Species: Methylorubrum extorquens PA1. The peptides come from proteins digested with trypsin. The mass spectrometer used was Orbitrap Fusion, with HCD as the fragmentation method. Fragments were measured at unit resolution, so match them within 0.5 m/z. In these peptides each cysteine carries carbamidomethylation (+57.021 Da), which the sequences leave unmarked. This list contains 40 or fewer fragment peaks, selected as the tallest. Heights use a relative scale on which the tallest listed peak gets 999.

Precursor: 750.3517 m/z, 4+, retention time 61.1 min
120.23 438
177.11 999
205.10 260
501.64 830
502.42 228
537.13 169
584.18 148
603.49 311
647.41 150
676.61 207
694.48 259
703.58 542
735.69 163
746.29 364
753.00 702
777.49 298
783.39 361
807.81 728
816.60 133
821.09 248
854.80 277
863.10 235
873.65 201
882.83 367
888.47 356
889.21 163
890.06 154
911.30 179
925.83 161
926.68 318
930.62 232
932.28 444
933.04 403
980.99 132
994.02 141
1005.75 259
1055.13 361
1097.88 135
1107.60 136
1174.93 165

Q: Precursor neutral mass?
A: 2997.378 Da. Working: subtract the proton mass 1.00728 from the m/z, then multiply by 4.

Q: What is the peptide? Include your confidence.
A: {"GFMTTIHSYTNDQPSLDQMHKDLYR": "very strong, 99%"}

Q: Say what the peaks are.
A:
m/z 177.11: a2
m/z 501.64: y12+++
m/z 703.58: y11++
m/z 932.28: y23+++
m/z 120.23: immonium F
m/z 783.39: y19+++
m/z 888.47: y22+++ or b16-H2O++
m/z 603.49: y9++
m/z 854.80: y21+++
m/z 205.10: b2
m/z 694.48: y5
m/z 821.09: y20+++
m/z 930.62: y15++
m/z 873.65: y14++
m/z 1174.93: y19++
m/z 980.99: y16++

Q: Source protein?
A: Glyceraldehyde-3-phosphate dehydrogenase (gapA, A0A1P8QU99), residues 174 to 198; number of other genes with the same peptide: 1.

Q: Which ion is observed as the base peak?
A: Identity of m/z 177.11: a2 - the first 2 residues (GF), charge 1+, minus CO.

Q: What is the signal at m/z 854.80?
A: m/z 854.80 is identified as y21+++, representing the last 21 residues (TIHSYTNDQPSLDQMHKDLYR), charge 3+.

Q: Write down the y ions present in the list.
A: y5, y9, y11, y12, y14, y15, y16, y19, y20, y21 and y23.